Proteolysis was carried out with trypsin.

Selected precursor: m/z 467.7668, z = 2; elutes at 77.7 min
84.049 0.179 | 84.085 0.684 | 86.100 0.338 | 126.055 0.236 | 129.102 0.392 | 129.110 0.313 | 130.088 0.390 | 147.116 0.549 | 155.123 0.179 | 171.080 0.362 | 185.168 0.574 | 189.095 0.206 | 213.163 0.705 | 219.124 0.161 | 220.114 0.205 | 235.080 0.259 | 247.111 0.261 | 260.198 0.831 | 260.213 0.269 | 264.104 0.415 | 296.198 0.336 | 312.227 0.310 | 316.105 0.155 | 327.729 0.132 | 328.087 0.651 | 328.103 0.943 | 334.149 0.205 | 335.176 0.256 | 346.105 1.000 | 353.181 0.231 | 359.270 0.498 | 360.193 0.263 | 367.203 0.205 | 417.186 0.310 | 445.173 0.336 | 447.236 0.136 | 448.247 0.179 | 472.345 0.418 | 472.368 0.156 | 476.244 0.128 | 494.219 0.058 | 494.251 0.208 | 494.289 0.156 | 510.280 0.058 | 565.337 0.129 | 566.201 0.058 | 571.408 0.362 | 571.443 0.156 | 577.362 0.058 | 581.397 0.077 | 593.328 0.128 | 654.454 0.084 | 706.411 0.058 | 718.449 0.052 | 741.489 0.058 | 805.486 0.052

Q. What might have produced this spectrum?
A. {"ESM(ox)VLVLK": 0.99}

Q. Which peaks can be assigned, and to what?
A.
| m/z | ion |
|---|---|
| 129.102 | y1-H2O |
| 130.088 | y1-NH3 |
| 260.198 | y2 |
| 312.227 | internal VLV |
| 346.105 | b3-H2O |
| 359.270 | y3 |
| 360.193 | internal M(ox)VL |
| 445.173 | b4-H2O |
| 472.345 | y4 |
| 571.408 | y5 |
| 654.454 | y6-CH4SO |
| 718.449 | y6 |
| 741.489 | y7-CH4SO |
| 805.486 | y7 |

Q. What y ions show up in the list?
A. y2, y3, y4, y5, y6 and y7.

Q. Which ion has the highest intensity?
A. At m/z 346.105: b3-H2O, corresponding to the first 3 residues (ESM), charge 1+ after loss of water.

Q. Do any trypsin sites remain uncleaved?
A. No missed sites.

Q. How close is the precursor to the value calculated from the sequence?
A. Against the calculated m/z of 467.7675, the error is -1.6 ppm.